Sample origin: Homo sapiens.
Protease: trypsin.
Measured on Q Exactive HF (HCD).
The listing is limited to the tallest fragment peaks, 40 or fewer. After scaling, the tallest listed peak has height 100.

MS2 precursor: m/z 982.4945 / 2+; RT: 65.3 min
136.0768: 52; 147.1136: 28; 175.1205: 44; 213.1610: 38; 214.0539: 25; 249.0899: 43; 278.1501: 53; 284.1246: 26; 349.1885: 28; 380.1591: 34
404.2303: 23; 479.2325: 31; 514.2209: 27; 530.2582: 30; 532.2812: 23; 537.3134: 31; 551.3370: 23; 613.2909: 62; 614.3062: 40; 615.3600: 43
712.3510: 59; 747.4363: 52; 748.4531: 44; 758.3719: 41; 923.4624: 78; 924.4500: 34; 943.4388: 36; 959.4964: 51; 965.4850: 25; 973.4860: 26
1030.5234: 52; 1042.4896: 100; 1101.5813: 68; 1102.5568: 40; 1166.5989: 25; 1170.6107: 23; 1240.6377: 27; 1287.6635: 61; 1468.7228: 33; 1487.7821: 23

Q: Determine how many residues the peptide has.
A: Length: 17 residues.

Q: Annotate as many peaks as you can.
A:
mz,ion
147.11,y1
404.23,y3
532.28,y4
959.50,y8
1030.52,y9
1101.58,y10
1287.66,y11
1487.78,y13
249.09,b2
923.46,y16-17^2
973.49,p-18^2

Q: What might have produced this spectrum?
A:
* TM[Oxidation]LDSLWAAGQELQAWK | 99%

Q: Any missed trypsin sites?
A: Zero missed sites.

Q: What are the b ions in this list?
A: b2.

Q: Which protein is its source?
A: Triokinase/FMN cyclase (TKFC, Q3LXA3), residues 494 to 510.